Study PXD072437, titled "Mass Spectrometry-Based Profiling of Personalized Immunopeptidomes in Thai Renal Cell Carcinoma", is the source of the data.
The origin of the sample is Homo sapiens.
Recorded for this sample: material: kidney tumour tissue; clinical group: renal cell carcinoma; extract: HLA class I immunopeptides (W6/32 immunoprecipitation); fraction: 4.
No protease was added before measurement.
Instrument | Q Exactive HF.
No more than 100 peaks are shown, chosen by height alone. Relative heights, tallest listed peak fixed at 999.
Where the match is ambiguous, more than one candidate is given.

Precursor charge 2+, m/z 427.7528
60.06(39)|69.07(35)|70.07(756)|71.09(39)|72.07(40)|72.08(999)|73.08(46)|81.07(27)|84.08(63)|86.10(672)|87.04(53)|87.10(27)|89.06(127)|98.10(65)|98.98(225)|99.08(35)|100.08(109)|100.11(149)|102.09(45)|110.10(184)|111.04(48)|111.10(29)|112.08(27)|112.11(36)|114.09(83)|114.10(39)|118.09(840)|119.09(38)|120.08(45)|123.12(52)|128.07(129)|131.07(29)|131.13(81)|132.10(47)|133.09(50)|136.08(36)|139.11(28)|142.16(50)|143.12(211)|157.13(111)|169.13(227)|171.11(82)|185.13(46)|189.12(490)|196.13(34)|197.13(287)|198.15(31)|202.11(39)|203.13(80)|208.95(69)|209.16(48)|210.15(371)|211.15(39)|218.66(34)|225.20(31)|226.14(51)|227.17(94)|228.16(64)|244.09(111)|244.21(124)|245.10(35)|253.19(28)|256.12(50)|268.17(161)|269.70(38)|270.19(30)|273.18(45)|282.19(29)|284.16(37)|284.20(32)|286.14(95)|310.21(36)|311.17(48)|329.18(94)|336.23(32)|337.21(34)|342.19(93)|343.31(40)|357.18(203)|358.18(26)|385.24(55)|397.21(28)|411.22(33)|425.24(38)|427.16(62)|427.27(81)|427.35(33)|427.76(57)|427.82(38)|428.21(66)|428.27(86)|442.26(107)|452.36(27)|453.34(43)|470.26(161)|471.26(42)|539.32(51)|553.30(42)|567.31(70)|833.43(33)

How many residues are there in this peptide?
Length: 9 residues.

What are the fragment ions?
immonium P at 70.07 | immonium V at 72.08 | immonium V isotope at 73.08 | immonium L/I at 86.10 | immonium L/I isotope at 87.10 | y1-H2O at 100.08 | y1 at 118.09 | y1 isotope at 119.09 | a2 at 157.13 | internal PV-CO at 169.13 | y2-H2O at 171.11 | b2 at 185.13 | y2 at 189.12 | internal PV at 197.13 | internal ADG at 244.09 | internal ADG isotope at 245.10 | internal GLP at 268.17 | internal DGL at 286.14 | internal LPV at 310.21 | a4 at 329.18 | b4 at 357.18 | b4 isotope at 358.18 | y4 at 385.24 | a5 at 442.26 | b5 at 470.26 | b5 isotope at 471.26 | a6 at 539.32 | b6 at 567.31

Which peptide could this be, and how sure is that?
{"IADGLPVAV": 0.99}

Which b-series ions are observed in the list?
b2, b4, b5 and b6.

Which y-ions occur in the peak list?
y1, y2 and y4.

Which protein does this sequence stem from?
Serine/threonine-protein kinase pim-3 (PIM3, Q86V86), residues 60 to 68.

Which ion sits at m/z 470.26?
The peak at m/z 470.26 is the ion b5, which here means the first 5 residues (IADGL), charge 1+.